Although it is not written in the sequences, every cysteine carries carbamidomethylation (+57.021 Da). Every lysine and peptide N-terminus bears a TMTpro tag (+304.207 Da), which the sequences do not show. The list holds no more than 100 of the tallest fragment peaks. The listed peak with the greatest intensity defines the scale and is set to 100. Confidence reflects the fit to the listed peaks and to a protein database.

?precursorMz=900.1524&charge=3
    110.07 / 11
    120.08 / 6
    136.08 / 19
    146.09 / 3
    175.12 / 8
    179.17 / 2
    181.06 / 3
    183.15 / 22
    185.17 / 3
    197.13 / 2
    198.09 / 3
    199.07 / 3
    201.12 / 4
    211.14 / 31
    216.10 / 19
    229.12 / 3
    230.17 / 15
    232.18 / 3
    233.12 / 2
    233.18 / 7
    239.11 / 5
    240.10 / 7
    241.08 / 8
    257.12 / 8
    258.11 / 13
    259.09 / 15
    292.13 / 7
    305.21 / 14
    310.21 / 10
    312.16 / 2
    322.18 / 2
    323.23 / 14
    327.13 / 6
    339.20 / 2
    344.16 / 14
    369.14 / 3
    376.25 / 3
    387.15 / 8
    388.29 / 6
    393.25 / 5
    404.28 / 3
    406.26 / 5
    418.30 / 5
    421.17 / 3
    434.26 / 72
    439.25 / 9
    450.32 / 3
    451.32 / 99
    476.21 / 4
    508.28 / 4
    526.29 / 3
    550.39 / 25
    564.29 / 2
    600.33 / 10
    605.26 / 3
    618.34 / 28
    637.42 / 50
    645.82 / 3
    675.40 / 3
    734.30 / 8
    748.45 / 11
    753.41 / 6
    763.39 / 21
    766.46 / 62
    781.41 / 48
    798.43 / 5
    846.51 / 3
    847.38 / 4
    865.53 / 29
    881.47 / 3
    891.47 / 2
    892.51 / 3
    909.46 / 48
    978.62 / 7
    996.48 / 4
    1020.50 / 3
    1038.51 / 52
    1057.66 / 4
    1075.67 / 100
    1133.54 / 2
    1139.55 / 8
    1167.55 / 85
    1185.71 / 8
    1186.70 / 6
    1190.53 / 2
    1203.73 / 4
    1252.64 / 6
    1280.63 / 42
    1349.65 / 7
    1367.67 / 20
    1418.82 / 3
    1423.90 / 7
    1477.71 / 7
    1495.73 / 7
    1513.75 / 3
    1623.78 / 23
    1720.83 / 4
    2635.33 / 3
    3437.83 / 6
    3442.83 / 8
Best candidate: EPSYQEEISQQPLVESVK
Estimated confidence: 0.99
PTMs: only the fixed ones
Formula: C107[13C]14H194N24[15N]4O40
Bond coverage: 16 of 17
Taxon: Python bivittatus
Neutral mass: 2697.435 Da
Order not fixed by the main ion series: P2-S3
Annotation: y1 = 451.32, y2 = 550.39, y3 = 637.42, y4 = 766.46, y5 = 865.53, y6 = 978.62, y7 = 1075.67, y8 = 1203.73, y10 = 1418.82, b1 = 434.26, b3 = 618.34, b4 = 781.41, b5 = 909.46, b6 = 1038.51, b7 = 1167.55, b8 = 1280.63, b9 = 1367.67, b10 = 1495.73, b11 = 1623.78, b12 = 1720.83, y3-H2O^2 = 310.21, y4-H2O = 748.45, y7-H2O = 1057.66, y8-H2O = 1185.71, y8-NH3 = 1186.70, b3-H2O = 600.33, b4-H2O = 763.39, b6-H2O = 1020.50, b9-H2O = 1349.65, b10-H2O = 1477.71, a1 = 406.26, a4 = 753.41, a5 = 881.47, a7 = 1139.55, a8 = 1252.64, int PL-CO = 183.15, int SQ-H2O = 198.09, int IS = 201.12, int PL = 211.14, int SQ = 216.10, int VE = 229.12, int QE-H2O = 240.10, int EE-H2O = 241.08, int QQ = 257.12, int QE = 258.11, int EE = 259.09, int YQ = 292.13, int QPL = 339.20, int SQQ = 344.16, int QEE-H2O = 369.14, int QEE = 387.15, int YQE = 421.17, int PLVE = 439.25, int PSYQ = 476.21, int PLVES = 526.29, int PSYQE = 605.26, int PSYQEE = 734.30, Y immonium = 136.08, tag ion = 305.21

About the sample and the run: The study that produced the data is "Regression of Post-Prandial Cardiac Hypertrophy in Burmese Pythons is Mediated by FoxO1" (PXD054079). The origin of the sample is Python bivittatus. Sample details: material: heart ventricle tissue; mixed: pooled feeding timepoints (TMT multiplex). The enzyme used for digestion was trypsin. Instrument: Q Exactive HF-X. Charge deconvolution was applied to those fragments whose charge was readable.